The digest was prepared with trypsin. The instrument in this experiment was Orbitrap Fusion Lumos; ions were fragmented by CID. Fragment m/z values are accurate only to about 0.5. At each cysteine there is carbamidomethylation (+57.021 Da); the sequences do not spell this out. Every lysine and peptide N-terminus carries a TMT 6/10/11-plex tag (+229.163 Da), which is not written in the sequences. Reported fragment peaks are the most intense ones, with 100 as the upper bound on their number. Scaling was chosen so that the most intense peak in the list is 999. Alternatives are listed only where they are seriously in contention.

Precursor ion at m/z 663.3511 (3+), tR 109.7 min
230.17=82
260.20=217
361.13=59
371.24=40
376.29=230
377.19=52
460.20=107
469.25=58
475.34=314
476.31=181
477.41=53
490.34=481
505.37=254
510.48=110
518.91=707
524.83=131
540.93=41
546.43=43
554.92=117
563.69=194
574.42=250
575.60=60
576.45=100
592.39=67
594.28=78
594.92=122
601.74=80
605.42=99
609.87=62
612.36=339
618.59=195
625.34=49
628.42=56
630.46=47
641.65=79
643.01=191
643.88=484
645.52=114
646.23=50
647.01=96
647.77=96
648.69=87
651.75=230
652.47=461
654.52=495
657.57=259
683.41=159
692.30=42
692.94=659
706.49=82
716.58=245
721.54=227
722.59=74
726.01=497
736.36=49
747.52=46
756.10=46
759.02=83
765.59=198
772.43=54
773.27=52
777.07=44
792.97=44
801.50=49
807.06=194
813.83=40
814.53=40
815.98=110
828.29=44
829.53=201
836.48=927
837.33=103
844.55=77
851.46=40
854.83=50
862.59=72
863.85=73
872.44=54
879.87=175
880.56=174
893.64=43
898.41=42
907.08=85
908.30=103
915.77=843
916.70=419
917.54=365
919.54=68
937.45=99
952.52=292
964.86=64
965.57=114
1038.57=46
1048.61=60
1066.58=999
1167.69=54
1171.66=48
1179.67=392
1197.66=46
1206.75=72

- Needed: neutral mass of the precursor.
  Neutral mass = 3 × (m/z − 1.00728) = 1987.031 Da.

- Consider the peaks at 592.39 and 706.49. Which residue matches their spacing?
  Gap: 114.10 | Match: asparagine (N) | Residue mass: 114.04

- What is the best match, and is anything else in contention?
  TFNNMDRDFLEK (confidence 99%)

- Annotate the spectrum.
  - 518.91: y6++
- 612.36: b8++
- 952.52: b6
- 657.57: prec-H2O+++
- 505.37: y2
- 574.42: b3-H2O
- 376.29: y1
- 829.53: y11++
- 765.59: y4
- 618.59: y3
- 807.06: b11++
- 880.56: y5
- 554.92: b7++
- 576.45: y7++
- 706.49: b4
- 862.59: y5-H2O
- 592.39: b3
- 575.60: b3-H2O isotope
- 377.19: y1 isotope
- 756.10: y10++

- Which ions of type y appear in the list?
  y1, y2, y3, y4, y5, y6, y7, y10 and y11.

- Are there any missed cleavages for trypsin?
  It contains 1, located after R7.

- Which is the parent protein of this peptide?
  Sorting nexin-13 (SNX13, Q9Y5W8), residues 641 to 652.